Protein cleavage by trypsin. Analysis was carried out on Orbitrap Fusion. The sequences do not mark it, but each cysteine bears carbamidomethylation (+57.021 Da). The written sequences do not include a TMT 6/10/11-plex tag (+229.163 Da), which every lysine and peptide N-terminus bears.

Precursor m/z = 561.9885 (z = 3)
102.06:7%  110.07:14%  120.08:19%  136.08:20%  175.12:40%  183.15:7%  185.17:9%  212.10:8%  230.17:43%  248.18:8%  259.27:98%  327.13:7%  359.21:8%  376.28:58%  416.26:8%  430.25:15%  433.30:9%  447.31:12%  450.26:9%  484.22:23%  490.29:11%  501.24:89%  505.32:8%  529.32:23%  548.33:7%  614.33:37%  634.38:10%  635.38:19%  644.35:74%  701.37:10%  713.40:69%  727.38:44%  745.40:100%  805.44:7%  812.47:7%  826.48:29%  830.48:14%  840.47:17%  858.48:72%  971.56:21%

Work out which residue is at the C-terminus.
Residue: arginine (R).

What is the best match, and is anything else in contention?
EAVDTLIVIPNDR
Reliability: almost certain, 99%

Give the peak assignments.
ion	m/z
imm(E)	102.06
y1	175.12
PN internal	212.10
intact tag	230.17
PND internal	327.13
b1	359.21
b2	430.25
y4-NH3	484.22
y4	501.24
b3	529.32
y5	614.33
b4	644.35
y6	713.40
b5-H2O	727.38
b5	745.40
y7	826.48
a6	830.48
b6-H2O	840.47
b6	858.48
b7	971.56

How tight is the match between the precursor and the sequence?
The calculated m/z comes out at 561.9875, for an error of +1.8 ppm.

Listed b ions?
b1, b2, b3, b4, b5, b6 and b7.

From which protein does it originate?
Cell division protein FtsZ (ftsZ, P17865), residues 156 to 168.